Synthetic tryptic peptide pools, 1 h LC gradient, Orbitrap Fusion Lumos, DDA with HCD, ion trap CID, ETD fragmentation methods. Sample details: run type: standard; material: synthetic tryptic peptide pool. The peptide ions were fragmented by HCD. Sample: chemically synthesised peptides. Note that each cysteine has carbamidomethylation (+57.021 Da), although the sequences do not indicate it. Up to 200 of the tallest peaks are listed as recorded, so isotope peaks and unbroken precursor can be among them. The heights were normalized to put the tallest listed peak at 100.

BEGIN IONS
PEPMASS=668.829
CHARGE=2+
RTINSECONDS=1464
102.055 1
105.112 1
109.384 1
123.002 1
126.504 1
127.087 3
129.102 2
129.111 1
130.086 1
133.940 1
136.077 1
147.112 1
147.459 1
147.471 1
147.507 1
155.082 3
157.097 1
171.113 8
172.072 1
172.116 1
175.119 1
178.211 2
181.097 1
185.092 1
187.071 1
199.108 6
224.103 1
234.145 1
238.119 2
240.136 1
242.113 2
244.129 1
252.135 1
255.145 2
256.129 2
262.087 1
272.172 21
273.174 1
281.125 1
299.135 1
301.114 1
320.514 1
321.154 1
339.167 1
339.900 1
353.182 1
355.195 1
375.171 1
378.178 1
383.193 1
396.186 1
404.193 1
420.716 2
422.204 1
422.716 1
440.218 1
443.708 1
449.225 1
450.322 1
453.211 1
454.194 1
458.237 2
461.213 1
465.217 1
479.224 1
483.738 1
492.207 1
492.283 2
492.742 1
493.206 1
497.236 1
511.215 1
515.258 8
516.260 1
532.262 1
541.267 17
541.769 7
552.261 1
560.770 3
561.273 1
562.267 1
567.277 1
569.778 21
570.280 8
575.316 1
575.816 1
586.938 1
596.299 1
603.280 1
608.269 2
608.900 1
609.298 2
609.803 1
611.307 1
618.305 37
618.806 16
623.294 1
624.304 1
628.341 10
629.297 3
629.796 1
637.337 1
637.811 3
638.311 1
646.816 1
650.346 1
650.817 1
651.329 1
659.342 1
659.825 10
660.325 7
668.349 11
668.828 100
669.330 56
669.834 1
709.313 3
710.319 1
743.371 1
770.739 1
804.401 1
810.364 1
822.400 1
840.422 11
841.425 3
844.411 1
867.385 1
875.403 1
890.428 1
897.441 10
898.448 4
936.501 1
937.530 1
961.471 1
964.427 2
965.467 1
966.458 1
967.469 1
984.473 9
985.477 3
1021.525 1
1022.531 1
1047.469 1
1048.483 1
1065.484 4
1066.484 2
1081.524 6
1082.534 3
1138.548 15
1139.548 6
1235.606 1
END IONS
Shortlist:
1. TPGPSGPDLGGEPR [99%]
Mods: none
Elemental formula: C56H89N17O21
Theoretical neutral mass: 1335.6419 Da
Explained intensity: 88%
Backbone bonds with an ion: 12 of 13
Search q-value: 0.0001
Neutral mass: 1335.643 Da
Peaks accounted for:
- prec^2, 668.828
- prec^2+i, 669.330
- y13^2, 618.305
- y12^2, 569.778
- y2, 272.172
- y11^2, 541.267
- y13^2+i, 618.806
- y12, 1138.548
- y8, 840.422
- y9, 897.441
- prec-H2O^2, 659.825
- y6, 628.341
- y10, 984.473
- a2, 171.113
- y12^2+i, 570.280
- y5, 515.258
- y11^2+i, 541.769
- prec-H2O^2+i, 660.325
- y12+i, 1139.548
- b2, 199.108
- y11, 1081.524
- b12, 1065.484
- y9+i, 898.448
- b8, 709.313
- y8+i, 841.425
- int PG, 155.082
- y12-H2O^2, 560.770
- y10+i, 985.477
- int PG-CO, 127.087
- y11+i, 1082.534
- b3, 256.129
- b12+i, 1066.484
- y2-NH3, 255.145
- b3-H2O, 238.119
- y13-H2O^2, 609.298
- int GPS, 242.113
- y8^2, 420.716
- y4, 458.237
- y2+i, 273.174
- b6-H2O, 479.224
- b5-H2O, 422.204
- b5, 440.218
- y1, 175.119
- y9^2, 449.225
- y7, 743.371
- y5+i, 516.260
- y12-H2O^2+i, 561.273
- int GPSG, 299.135
- y11-H2O^2, 532.262
- int GPS-H2O, 224.103
- int PS, 185.092
- b9, 822.400
- b6, 497.236
- b12-H2O, 1047.469
- y10^2, 492.742
- int PSGPD, 454.194
- int PGPS, 339.167
- b4, 353.182
- int GPDL, 383.193
- y10-H2O+i, 967.469
- y10-H2O, 966.458
- int PGPSG, 396.186
- prec^2+2i, 669.834
- y13, 1235.606
- y13-H2O^2+i, 609.803
- y10-H2O^2, 483.738
- int GE, 187.071
- a2+i, 172.116
- b8+i, 710.319
- imm R, 129.111
- int PS-CO, 157.097
- int PSGPDL, 567.277
- b2-H2O, 181.097
- int PGP, 252.135
- b12-H2O+i, 1048.483
- imm E, 102.055